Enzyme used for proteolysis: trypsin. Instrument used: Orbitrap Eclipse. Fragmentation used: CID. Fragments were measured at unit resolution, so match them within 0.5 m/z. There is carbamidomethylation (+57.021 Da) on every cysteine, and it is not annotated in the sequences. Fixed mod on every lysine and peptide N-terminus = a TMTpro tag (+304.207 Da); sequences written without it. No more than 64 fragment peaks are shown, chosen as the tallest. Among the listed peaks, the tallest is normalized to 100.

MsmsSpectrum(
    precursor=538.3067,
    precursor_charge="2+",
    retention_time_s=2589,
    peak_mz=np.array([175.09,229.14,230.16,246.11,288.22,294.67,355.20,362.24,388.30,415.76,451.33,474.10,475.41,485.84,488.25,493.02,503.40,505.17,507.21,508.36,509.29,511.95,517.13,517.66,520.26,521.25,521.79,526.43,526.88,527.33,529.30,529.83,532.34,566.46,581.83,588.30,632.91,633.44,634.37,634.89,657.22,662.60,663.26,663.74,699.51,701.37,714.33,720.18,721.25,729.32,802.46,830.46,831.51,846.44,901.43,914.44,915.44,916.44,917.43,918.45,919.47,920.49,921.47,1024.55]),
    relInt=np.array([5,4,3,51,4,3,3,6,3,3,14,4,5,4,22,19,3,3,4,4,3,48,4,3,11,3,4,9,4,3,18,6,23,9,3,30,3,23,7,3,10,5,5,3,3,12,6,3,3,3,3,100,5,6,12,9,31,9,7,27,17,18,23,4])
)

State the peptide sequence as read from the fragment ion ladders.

Charge 2+ and m/z 538.3067 put the neutral mass of the precursor at 1074.599 Da.

Start at 19.018 (water plus a proton) and follow the y series from the C-terminus:
y1 175.09: +156.07 = R
y2 246.11: +71.02 = A
y4 488.25: +242.14 = a gap consistent with E + L/I, or N + Q
y6 714.33: +226.08 = a gap consistent with E + P, or L/I + L/I
What remains between the final y ion and the whole peptide (MH+)? 361.28 = G with the terminal +304.21

b-ion series, N-terminus onward, starting at 1.007 (a proton):
b1 362.24: +361.23 = G with the terminal +304.21
b3 588.30: +226.06 = a gap consistent with E + P, or L/I + L/I
b4 701.37: +113.07 = L/I
b5 830.46: +129.09 = E
b6 901.43: +70.97 = A
MH+ less water exceeds the last b ion by 156.17, corresponding to R

These singly charged ions give only part of the sequence: G{226.06}LEAR. Any L could be I.

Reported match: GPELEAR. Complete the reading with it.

- PE: calculated 226.095, observed 226.06
The peptide's calculated mass is 1074.599 Da.

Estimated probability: 0.99
Interpreted peaks: y1 at 175.09; y2 at 246.11; y4 at 488.25; y6 at 714.33; b1 at 362.24; b3 at 588.30; b4 at 701.37; b5 at 830.46; b6 at 901.43; y2-NH3 at 229.14; a5 at 802.46; precursor-H2O 2+ at 529.30; b5 isotope at 831.51